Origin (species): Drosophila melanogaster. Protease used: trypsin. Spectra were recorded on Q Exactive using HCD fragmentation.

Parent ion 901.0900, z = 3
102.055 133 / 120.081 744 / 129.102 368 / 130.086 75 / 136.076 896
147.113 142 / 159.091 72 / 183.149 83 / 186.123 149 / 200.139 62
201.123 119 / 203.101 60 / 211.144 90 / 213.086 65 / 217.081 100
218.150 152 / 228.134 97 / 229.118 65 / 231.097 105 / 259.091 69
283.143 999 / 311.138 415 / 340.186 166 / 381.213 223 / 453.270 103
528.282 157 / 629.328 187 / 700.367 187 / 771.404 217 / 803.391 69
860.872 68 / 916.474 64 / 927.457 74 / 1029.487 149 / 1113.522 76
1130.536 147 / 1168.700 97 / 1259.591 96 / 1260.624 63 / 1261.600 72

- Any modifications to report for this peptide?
  No.

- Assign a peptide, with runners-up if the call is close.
  1) FYYDGKPLELSEETEEAATFYAK | 0.99

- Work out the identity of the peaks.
  147.11 is y1; 218.15 is y2; 381.21 is y3; 528.28 is y4; 629.33 is y5; 700.37 is y6; 771.40 is y7; 1029.49 is y9; 1130.54 is y10; 311.14 is b2; 1113.52 is b9; 129.10 is y1-H2O; 130.09 is y1-NH3; 200.14 is y2-H2O; 201.12 is y2-NH3; 283.14 is a2; 183.15 is int PL-CO; 186.12 is int GK; 203.10 is int ET-CO; 211.14 is int PL; 213.09 is int ET-H2O; 217.08 is int SE; 231.10 is int ET; 259.09 is int EE; 340.19 is int PLE; 453.27 is int PLEL; 102.06 is Imm-E; 120.08 is Imm-F; 136.08 is Imm-Y